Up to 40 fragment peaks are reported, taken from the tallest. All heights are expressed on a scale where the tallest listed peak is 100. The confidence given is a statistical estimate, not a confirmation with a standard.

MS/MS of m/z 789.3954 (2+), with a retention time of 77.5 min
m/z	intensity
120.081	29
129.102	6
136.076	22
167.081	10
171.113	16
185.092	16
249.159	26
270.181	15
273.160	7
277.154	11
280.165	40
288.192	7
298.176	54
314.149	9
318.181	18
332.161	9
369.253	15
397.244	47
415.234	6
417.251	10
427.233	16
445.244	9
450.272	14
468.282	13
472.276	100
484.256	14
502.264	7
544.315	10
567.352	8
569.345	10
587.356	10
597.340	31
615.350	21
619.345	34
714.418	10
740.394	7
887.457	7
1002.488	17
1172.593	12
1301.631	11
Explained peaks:
120.081 → imm F
136.076 → imm Y
249.159 → a2
277.154 → b2
740.394 → y6
887.457 → y7
1002.488 → y8
1172.593 → y10
1301.631 → y11
Match: LYEGIDFYTSITR, probability 90%
Modifications: none
Cleavages seen: 5 of 12
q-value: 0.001
Measured neutral mass: 1576.776 Da
Cleavage: one end was not made by the enzyme

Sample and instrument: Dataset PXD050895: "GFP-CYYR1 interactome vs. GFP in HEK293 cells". Biological source: Homo sapiens. Conditions of this sample: strain: HEK293; material: cell lysate; extract: GFP-Trap affinity pull-down. Digestion was done with trypsin. MS/MS on Q Exactive HF-X, fragmentation by HCD.